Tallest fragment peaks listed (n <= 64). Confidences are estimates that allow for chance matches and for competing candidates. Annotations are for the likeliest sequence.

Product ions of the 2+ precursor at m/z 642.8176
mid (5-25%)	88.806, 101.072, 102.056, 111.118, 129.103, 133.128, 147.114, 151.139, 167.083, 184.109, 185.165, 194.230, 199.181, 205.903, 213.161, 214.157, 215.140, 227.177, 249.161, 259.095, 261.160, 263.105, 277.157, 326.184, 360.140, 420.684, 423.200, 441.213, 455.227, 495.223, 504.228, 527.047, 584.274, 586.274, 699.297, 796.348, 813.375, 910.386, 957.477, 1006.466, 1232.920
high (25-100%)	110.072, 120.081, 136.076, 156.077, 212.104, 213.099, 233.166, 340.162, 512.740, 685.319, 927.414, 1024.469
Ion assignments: 156.08 is y_1, 213.10 is y_2, 326.18 is y_3, 455.23 is y_4, 584.27 is y_5, 685.32 is y_6, 813.38 is y_7, 927.41 is y_8, 1024.47 is y_9, 512.74 is y_9^2, 586.27 is y_10^2, 261.16 is b_2, 796.35 is y_7-17, 910.39 is y_8-17, 1006.47 is y_9-18, 504.23 is y_9-17^2, 233.17 is a_2, 184.11 is int. PN-28, 212.10 is int. PN, 259.10 is int. EE, 340.16 is int. PNQ, 360.14 is int. TEE, 441.21 is int. PNQT, 699.30 is int. PNQTEE, 101.07 is Q immonium, 102.06 is E immonium, 110.07 is H immonium, 120.08 is F immonium
Proposed sequence: IFPNQTEELGH
Conf.: 0.99
Runners-up: nothing close
Mods: none
Formula: C57H85N15O19
Calculated mass: 1283.6146 Da
Intensity explained: 77%
Protein match: Male-enhanced antigen 1 (MEA1, Q16626)
Residues: 29-39
Taxon: Homo sapiens
Neutral mass: 1283.621 Da
Residues whose order the peaks leave open: none

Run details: The sample is from Homo sapiens. Recorded for this sample: material: cultured cells; fraction: HILIC fraction 08. Fragmentation = HCD.